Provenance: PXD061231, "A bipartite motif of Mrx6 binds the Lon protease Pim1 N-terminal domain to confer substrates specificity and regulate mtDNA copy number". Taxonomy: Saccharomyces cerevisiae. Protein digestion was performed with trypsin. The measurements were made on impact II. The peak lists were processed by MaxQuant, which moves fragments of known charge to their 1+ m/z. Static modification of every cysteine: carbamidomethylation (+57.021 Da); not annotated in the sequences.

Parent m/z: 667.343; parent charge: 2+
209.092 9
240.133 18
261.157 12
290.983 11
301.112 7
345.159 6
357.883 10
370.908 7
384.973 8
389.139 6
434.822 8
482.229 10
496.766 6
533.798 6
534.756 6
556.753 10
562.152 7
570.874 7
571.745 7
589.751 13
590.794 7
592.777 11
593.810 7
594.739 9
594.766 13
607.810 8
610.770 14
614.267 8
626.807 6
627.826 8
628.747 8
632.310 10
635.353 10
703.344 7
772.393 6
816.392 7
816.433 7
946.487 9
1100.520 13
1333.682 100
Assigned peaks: 261.157 = y2 +NK, 816.433 = y7, 482.229 = y8++ +M[+15.9949], 632.310 = b5, 703.344 = b6 +A, 240.133 = b2-H2O, 1333.682 = precursor
Possible peptides:
- KELM[+15.9949]NAELQNK (very likely, 90%)
Mods: oxidation on M4; Elemental formula: C55H96N16O20S; Monoisotopic mass: 1332.6708 Da; Share of listed intensity explained: 37%; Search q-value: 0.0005; Protein: Lon protease homolog, mitochondrial (PIM1, P36775); Order not shown by the fragments: K1-L3, E7-Q9, N10-K11